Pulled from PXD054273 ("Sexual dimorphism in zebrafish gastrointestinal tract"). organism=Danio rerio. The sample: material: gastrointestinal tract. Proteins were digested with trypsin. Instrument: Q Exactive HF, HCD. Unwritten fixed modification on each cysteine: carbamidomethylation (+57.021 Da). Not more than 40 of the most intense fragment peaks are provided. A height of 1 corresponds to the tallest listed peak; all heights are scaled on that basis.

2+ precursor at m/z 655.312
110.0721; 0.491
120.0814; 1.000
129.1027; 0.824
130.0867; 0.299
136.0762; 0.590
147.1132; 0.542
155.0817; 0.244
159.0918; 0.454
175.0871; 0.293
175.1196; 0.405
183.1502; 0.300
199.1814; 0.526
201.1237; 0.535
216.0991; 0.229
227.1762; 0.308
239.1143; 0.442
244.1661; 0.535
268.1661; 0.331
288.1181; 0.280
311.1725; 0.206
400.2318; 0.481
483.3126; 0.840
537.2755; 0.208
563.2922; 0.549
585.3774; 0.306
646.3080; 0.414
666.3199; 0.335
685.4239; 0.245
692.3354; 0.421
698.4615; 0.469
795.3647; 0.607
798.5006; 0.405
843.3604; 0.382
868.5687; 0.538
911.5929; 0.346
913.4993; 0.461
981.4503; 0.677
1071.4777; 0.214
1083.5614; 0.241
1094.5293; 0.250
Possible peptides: {"QSIWEEFTNR": "99%"}
PTMs: none
Theoretical neutral mass: 1308.6099 Da
Cleavages seen: 6 of 9
From protein: Arachidonate--CoA ligase (slc27a4, Q567D7)
Neutral mass: 1308.609 Da
Annotated peaks: 120.0814 imm F, 159.0918 imm W, 175.1196 y1, 216.0991 b2, 311.1725 b3-H2O, 537.2755 y4, 646.3080 precursor-H2O²⁺, 666.3199 y5, 795.3647 y6, 981.4503 y7, 1094.5293 y8